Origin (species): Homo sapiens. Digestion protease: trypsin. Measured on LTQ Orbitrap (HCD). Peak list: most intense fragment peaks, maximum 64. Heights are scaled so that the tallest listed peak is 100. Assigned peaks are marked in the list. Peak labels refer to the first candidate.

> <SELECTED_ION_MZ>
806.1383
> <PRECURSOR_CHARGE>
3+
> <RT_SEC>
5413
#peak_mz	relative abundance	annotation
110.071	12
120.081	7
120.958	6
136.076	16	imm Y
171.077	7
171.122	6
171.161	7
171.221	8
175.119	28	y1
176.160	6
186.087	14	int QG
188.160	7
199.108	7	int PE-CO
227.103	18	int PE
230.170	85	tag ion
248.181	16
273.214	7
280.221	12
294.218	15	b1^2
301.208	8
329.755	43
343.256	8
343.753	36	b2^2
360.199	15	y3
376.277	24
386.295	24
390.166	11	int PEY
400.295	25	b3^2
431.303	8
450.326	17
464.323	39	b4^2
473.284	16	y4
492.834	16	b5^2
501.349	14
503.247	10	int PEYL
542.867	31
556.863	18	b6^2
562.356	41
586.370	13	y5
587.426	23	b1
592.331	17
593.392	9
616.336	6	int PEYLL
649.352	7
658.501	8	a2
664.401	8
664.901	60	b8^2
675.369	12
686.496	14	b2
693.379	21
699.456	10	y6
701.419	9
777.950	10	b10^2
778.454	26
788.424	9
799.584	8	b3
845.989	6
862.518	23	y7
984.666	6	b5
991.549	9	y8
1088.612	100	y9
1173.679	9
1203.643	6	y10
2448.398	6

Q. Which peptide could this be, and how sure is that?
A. [+229.1629]-K[+229.1629]VIQGQTDPEYLLLGQR 99%

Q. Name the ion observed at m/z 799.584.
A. mz=799.584; ion=b3; description=the first 3 residues (KVI), charge 1+